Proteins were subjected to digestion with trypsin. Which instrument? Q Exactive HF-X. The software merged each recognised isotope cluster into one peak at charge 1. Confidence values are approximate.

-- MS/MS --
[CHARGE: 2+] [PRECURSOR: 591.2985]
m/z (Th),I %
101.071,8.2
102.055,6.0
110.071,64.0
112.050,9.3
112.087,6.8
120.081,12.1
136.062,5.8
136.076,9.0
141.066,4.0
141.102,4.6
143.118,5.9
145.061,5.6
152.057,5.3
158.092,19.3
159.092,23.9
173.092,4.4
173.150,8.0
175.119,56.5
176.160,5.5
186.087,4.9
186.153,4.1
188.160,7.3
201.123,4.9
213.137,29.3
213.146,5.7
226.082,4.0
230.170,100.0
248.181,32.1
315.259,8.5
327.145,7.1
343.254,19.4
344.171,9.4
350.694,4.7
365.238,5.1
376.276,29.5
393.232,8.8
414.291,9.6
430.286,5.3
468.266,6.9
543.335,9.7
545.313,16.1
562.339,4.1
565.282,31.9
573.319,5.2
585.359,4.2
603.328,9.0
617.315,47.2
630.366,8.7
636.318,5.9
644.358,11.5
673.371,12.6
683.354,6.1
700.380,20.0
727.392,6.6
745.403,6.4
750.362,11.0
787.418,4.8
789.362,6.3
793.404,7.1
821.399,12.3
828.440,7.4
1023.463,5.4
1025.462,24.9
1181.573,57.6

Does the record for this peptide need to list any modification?
Yes, this peptide carries a TMT 6/10/11-plex tag on the N-terminus and deamidation on N3.

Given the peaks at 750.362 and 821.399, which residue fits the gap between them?
The step is 71.037; alanine (A) has residue mass 71.037 and matches it.

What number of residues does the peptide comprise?
Peptide length = 8 residues.

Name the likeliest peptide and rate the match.
[+229.1629]-YGN[+0.9840]ANAWR
Chance of being right: 99%

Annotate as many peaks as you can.
112.09 imm R-NH3, 136.08 imm Y, 158.09 y1-NH3, 159.09 imm W, 175.12 y1, 230.17 whole tag, 344.17 y2-NH3, 365.24 a1, 393.23 b1, 565.28 b3, 617.32 y5, 636.32 b4, 750.36 b5, 789.36 y7, 793.40 a6, 821.40 b6

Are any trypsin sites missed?
Zero missed sites.

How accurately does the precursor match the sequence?
Compared with the calculated m/z (591.2987), the error amounts to -0.3 ppm.